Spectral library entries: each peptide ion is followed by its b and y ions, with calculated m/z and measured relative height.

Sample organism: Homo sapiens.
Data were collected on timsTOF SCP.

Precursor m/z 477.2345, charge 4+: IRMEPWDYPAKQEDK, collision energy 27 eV
408.217 = 10000 "y_7^2+"
519.241 = 5034 "y_4"
530.276 = 6406 "b_4"
647.336 = 6406 "y_5"
688.828 = 7124 "y_11^2+"
718.373 = 5161 "y_6"
815.426 = 588 "y_7"
928.435 = 3530 "b_7"

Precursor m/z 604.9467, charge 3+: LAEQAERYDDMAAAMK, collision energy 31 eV
278.153 = 1395 "y_2"
314.171 = 905 "b_3"
349.190 = 1334 "y_3"
369.170 = 731 "y_7^2+"
420.228 = 1615 "y_4"
442.230 = 404 "b_4"
491.265 = 899 "y_5"
508.215 = 51 "y_9^2+"
513.267 = 490 "b_5"
586.265 = 1630 "y_10^2+"
596.267 = 710 "b_10^2+"
622.305 = 986 "y_6"
642.309 = 363 "b_6"
650.787 = 1779 "y_11^2+"
661.788 = 613 "b_11^2+"
686.305 = 5596 "y_12^2+"
697.306 = 399 "b_12^2+"
732.825 = 455 "b_13^2+"
737.332 = 767 "y_7"
750.334 = 4922 "y_13^2+"
768.343 = 393 "b_14^2+"
798.410 = 352 "b_7"
814.856 = 10000 "y_14^2+"
833.864 = 567 "b_15^2+"
850.374 = 5625 "y_15^2+"
852.359 = 373 "y_8"
961.474 = 235 "b_8"
1015.422 = 521 "y_9"
1171.523 = 368 "y_10"
1191.528 = 179 "b_10"
1300.566 = 220 "y_11"
1322.568 = 623 "b_11"

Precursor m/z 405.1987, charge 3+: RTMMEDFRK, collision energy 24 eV
258.156 = 2346 "b_2"
283.158 = 2430 "y_4^2+"
303.214 = 2542 "y_2"
389.197 = 6870 "b_3"
450.282 = 3018 "y_3"
520.237 = 4636 "b_4"
565.309 = 5083 "y_4"
649.280 = 1899 "b_5"
694.352 = 10000 "y_5"
764.307 = 2681 "b_6"
825.392 = 1006 "y_6"

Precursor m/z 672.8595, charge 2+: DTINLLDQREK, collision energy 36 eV
217.082 = 3020 "b_2"
444.209 = 3281 "b_4"
557.293 = 4792 "b_5"
560.315 = 10000 "y_4"
670.377 = 3489 "b_6"
675.342 = 3176 "y_5"
788.426 = 4636 "y_6"
901.510 = 5469 "y_7"
1015.553 = 3855 "y_8"

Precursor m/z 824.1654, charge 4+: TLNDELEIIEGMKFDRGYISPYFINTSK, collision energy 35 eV
215.139 = 6938 "b_2"
329.182 = 3875 "b_3"
335.193 = 5625 "y_3"
444.209 = 6562 "b_4"
485.256 = 6626 "y_8^2+"
562.320 = 5063 "y_5"
573.251 = 10000 "b_5"
686.336 = 4500 "b_6"
709.388 = 5000 "y_6"
773.407 = 4563 "y_13^2+"
815.378 = 3125 "b_7"
904.454 = 4375 "y_15^2+"
928.462 = 3313 "b_8"
952.975 = 625 "b_16^2+"
968.502 = 3813 "y_16^2+"
969.504 = 750 "y_8"
1041.546 = 5498 "b_9"
1062.533 = 4250 "y_18^2+"
1063.017 = 5249 "b_18^2+"
1127.054 = 5000 "y_19^2+"
1170.589 = 4500 "b_10"
1183.596 = 4688 "y_20^2+"
1240.138 = 3750 "y_21^2+"
1304.659 = 4563 "y_22^2+"

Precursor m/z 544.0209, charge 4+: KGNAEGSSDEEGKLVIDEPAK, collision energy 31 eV
300.167 = 2532 "b_3"
315.203 = 3481 "y_3"
371.204 = 3164 "b_4"
444.245 = 5381 "y_4"
488.204 = 8354 "b_10^2+"
500.246 = 5762 "b_5"
506.806 = 570 "y_9^2+"
535.316 = 3545 "y_10^2+"
557.268 = 4241 "b_6"
559.272 = 8481 "y_5"
599.838 = 6836 "y_11^2+"
644.300 = 6011 "b_7"
645.284 = 10000 "b_13^2+"
664.359 = 6138 "y_12^2+"
672.356 = 4050 "y_6"
701.826 = 5508 "b_14^2+"
721.872 = 7910 "y_13^2+"
751.360 = 4810 "b_15^2+"
765.388 = 6328 "y_14^2+"
771.425 = 3228 "y_7"
837.415 = 4683 "y_16^2+"
846.359 = 5063 "b_9"
884.509 = 2849 "y_8"
975.401 = 7026 "b_10"
1104.444 = 3672 "b_11"

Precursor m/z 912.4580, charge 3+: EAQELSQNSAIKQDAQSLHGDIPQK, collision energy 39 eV
329.146 = 3293 "b_3"
372.224 = 10000 "y_3"
458.188 = 2439 "b_4"
485.308 = 4695 "y_4"
571.272 = 3901 "b_5"
597.317 = 6890 "y_11^2+"
654.831 = 5244 "y_12^2+"
657.357 = 5000 "y_6"
658.304 = 2073 "b_6"
786.363 = 2744 "b_7"
907.500 = 3354 "y_8"
918.484 = 549 "y_17^2+"
975.506 = 4207 "y_18^2+"
1058.475 = 2683 "b_10"
1126.033 = 3293 "b_21^2+"

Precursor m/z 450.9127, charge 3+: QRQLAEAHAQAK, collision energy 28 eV
277.656 = 4883 "y_5^2+"
285.167 = 4817 "b_2"
313.174 = 7676 "y_6^2+"
346.208 = 2791 "y_3"
363.698 = 2260 "b_6^2+"
377.696 = 1694 "y_7^2+"
413.214 = 3821 "y_8^2+"
413.226 = 4651 "b_3"
417.246 = 10000 "y_4"
467.746 = 4485 "b_8^2+"
503.265 = 4119 "b_9^2+"
526.310 = 2491 "b_4"
554.305 = 3123 "y_5"
567.294 = 4285 "b_10^2+"
597.347 = 3323 "b_5"
602.813 = 4883 "b_11^2+"
625.342 = 4751 "y_6"
726.389 = 3621 "b_6"
754.384 = 2524 "y_7"
797.426 = 2192 "b_7"
825.421 = 2059 "y_8"
934.485 = 2458 "b_8"

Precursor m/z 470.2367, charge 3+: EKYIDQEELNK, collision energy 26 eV
258.145 = 1497 "b_2"
261.156 = 10000 "y_2"
374.240 = 4431 "y_3"
421.208 = 3474 "b_3"
503.282 = 3892 "y_4"
518.235 = 4851 "b_8^2+"
534.292 = 7783 "b_4"
632.325 = 5928 "y_5"
649.319 = 3713 "b_5"
760.384 = 5869 "y_6"
777.378 = 4312 "b_6"
875.411 = 3293 "y_7"